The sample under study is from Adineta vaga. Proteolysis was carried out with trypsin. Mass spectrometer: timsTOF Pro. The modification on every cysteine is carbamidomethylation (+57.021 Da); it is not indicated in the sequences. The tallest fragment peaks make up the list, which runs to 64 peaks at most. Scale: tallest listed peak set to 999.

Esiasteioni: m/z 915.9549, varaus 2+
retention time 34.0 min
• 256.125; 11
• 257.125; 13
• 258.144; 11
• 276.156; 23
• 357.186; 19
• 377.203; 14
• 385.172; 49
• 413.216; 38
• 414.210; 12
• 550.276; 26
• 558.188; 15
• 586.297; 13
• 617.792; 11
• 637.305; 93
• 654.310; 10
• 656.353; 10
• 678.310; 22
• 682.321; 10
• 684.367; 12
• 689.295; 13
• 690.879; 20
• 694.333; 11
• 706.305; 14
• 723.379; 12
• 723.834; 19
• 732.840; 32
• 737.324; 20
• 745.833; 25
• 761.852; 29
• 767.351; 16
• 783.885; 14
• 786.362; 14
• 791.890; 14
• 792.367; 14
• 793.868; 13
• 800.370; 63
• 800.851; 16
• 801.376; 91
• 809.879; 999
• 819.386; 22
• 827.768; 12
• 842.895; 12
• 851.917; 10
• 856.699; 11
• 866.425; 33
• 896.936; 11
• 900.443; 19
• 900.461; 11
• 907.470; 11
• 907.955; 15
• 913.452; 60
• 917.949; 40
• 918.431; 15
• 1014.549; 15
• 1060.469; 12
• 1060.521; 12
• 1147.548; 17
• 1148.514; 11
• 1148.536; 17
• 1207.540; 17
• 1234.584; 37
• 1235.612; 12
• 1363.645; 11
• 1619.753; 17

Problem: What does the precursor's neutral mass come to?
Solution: It comes to 1829.895 Da, via (m/z − 1.00728) × 2.

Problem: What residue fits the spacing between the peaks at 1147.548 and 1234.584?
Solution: Difference 87.036, in line with serine (S) (residue mass 87.032).

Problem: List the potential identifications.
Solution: VLPGTESSFLYSHHEK
Estimated confidence: near certain, 99%

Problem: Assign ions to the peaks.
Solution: 809.879 is y14++; 637.305 is y5+; 801.376 is y14-NH3++; 800.370 is y6+; 913.452 is y7+; 385.172 is internal PGTE; 413.216 is y3+; 1234.584 is y10+; 866.425 is y15++; 732.840 is y12++; 550.276 is y4+; 276.156 is y2+; 900.443 is b9-H2O+; 723.834 is y12-H2O++; 1147.548 is y9+; 684.367 is b7+; 842.895 is b15++; 1060.521 is y8+; 258.144 is y2-H2O+; 1363.645 is y11+; 617.792 is y10++; 682.321 is y11++

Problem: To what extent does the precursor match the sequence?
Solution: m/z (calc) = 915.9547; error = +0.2 ppm.

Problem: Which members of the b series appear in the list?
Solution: b7 and b15.